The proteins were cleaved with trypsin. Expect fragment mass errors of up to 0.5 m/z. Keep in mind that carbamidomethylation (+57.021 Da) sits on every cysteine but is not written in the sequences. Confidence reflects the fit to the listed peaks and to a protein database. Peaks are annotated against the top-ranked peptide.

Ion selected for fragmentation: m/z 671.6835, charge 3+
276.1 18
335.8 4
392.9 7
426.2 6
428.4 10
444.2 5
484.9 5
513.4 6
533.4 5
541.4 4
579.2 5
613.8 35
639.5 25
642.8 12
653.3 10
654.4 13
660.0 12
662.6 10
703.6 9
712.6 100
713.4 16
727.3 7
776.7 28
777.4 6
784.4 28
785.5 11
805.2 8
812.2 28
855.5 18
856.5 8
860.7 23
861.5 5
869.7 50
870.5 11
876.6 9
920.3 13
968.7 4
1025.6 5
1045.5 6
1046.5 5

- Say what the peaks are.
  276.1,y2 +TR
533.4,y4 +KE
335.8,y5²⁺ +H
727.3,y6 +G
784.4,y7 +G
392.9,y7²⁺
855.5,y8 +A
428.4,y8²⁺
968.7,y9 +L
484.9,y9²⁺
1025.6,y10 +G
513.4,y10²⁺
712.6,y14²⁺
776.7,y15²⁺ +K
812.2,y16²⁺ +A
876.6,y17²⁺ +E
642.8,y19³⁺ +SS
1045.5,b11
805.2,b17²⁺
869.7,b18²⁺ +E
653.3,y5-NH3
703.6,y14-H2O²⁺
444.2,b5-H2O
860.7,b18-H2O²⁺
920.3,y18²⁺ or b19²⁺
785.5,y7 iso1
856.5,y8 iso1
1046.5,b11 iso1

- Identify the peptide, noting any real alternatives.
  #1 SSSEAKPTSLGLAGGHKETR (near certain, 99%)

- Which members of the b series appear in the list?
  b11, b17 and b18.

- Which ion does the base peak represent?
  The peak at m/z 712.6 comes from y14²⁺, that is, the last 14 residues (PTSLGLAGGHKETR), charge 2+.

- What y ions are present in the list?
  y2, y4, y5, y6, y7, y8, y9, y10, y14, y15, y16, y17 and y19.